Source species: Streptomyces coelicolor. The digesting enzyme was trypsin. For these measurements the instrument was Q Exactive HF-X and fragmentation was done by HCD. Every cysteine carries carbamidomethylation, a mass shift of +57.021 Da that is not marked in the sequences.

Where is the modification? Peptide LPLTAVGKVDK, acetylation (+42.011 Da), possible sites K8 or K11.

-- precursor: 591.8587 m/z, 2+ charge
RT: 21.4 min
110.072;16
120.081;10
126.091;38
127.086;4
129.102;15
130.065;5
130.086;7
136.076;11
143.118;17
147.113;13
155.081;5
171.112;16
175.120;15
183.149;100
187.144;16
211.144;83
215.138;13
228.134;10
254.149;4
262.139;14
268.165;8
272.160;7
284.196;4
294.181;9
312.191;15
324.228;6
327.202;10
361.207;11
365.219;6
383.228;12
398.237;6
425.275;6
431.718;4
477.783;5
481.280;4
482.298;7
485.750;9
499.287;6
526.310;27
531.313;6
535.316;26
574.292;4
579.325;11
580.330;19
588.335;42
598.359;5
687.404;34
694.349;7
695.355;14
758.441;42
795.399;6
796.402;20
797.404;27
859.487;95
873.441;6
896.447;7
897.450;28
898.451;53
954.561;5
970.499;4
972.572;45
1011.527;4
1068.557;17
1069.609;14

Judged by y1 at 147.113, y2 at 262.139 and y3 at 361.207, the fit is to K8 and not to K11. The modified residue is K8: LPLTAVGK[Acetyl]VDK.

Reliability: confident
Assignments: a2 at 183.149 | y8 at 859.487 | b2 at 211.144 | y9 at 972.572 | y5 at 588.335 | y7 at 758.441 | immonium K(ac)-NH3 at 126.091 | y6 at 687.404 | y10-H2O^2+ at 526.310 | y10^2+ at 535.316 | immonium K(ac) at 143.118 | internal AV at 171.112 | y1-H2O at 129.102 | y2 at 262.139 | y1 at 147.113 | internal PLTA at 383.228 | y3 at 361.207 | internal GK[Acetyl] at 228.134 | internal VGK[Acetyl] at 327.202 | y1-NH3 at 130.086 | internal TAV at 272.160 | b3 at 324.228 | internal AVGK[Acetyl] at 398.237 | y4 at 531.313 | b4 at 425.275 | y9-H2O^2+ at 477.783 | y9-H2O at 954.561 | internal TAV-H2O at 254.149
Apparently also in the isolation window: TLPGLEIDGNR [z=2] - y1 at 175.120 | b2 at 215.138 | b3 at 312.191 | b5 at 482.298 | y5 at 574.292 | y8 at 873.441 | y9 at 970.499